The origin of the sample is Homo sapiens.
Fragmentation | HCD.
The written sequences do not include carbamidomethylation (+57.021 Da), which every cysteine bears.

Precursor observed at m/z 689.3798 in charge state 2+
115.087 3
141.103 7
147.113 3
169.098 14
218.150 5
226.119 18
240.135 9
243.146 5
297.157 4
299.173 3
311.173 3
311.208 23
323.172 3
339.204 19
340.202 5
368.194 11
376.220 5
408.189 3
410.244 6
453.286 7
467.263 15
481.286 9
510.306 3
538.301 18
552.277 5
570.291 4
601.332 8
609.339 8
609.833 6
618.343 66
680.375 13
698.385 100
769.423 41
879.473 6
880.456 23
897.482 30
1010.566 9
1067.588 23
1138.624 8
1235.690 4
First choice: AAPAGIQAPPQSAAK [secure, 99%]
Molecular formula: C60H100N18O19 | Monoisotopic mass: 1376.7412 Da | Precursor error: +2.8 ppm | Explained intensity: 89% | Bonds covered: 11 of 14 | Protein's organism: Homo sapiens
Annotated peaks:
115.087 3 a2
141.103 7 AP-CO internal
147.113 3 y1
169.098 14 AP internal
218.150 5 y2
226.119 18 PQ internal
240.135 9 b3
243.146 5 ?
297.157 4 QAP internal
299.173 3 GIQ internal
311.173 3 b4
311.208 23 ?
323.172 3 PPQ internal
339.204 19 PAGI internal
340.202 5 ?
368.194 11 b5
376.220 5 y4
408.189 3 ?
410.244 6 IQAP internal
453.286 7 ?
467.263 15 PAGIQ internal
481.286 9 ?
510.306 3 ?
538.301 18 PAGIQA internal
552.277 5 PPQSAA internal
570.291 4 ?
601.332 8 y6
609.339 8 b7
609.833 6 y13-NH3(2+)
618.343 66 y13(2+)
680.375 13 b8
698.385 100 y7
769.423 41 y8
879.473 6 y9-H2O
880.456 23 y9-NH3
897.482 30 y9
1010.566 9 y10
1067.588 23 y11
1138.624 8 y12
1235.690 4 ?